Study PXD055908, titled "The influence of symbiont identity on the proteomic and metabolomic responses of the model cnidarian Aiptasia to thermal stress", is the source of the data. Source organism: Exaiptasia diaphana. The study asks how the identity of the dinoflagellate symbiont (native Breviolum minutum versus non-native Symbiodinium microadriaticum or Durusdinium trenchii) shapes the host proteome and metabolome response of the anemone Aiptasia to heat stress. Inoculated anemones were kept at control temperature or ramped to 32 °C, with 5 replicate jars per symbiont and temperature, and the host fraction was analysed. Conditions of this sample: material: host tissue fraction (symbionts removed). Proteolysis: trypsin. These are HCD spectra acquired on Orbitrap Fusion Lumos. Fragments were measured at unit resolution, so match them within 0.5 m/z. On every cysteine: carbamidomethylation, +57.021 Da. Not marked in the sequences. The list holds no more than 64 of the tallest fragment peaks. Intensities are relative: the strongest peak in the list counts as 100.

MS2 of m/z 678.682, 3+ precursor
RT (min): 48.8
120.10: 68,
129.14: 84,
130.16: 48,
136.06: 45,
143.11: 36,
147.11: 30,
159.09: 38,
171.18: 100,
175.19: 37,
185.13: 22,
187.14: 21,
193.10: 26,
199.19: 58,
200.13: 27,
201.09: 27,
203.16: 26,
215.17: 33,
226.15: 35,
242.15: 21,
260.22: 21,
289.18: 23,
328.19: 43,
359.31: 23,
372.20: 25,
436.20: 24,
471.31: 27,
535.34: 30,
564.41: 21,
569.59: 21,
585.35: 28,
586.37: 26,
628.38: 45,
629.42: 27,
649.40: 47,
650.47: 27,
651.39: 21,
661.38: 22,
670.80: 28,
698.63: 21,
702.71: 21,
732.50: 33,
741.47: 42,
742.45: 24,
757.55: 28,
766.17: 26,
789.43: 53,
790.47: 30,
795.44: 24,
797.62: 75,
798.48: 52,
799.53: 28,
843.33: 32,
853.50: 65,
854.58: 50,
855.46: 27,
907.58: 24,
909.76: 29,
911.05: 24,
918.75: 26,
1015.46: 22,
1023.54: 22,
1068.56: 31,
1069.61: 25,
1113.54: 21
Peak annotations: 175.19 is y1 +R | 289.18 is y3 +GG | 436.20 is y4 +M[+15.9949] | 535.34 is y5 +V | 649.40 is y6 +N | 853.50 is y8 +GF | 1023.54 is y10 +GL | 797.62 is y15^2 | 918.75 is y17^2 +EL | 199.19 is b2 +VV | 328.19 is b3 +E | 1068.56 is b10 | 215.17 is y2-17 | 741.47 is b14-18^2 | 171.18 is a2 | 120.10 is immonium F | 1069.61 is b10+i
Interpretation: VVELPKTDEGLGFNVM[+15.9949]GGR
Estimated confidence: very high
Monoisotopic mass: 2033.0252 Da
Matched intensity: 35%
Cleavages seen: 11 of 18
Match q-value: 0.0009
From protein: Protein lin-7 homolog (A0A913Y0U6)
Protein positions: 94-112
Order not fixed by the main ion series: P5-E9, G12-F13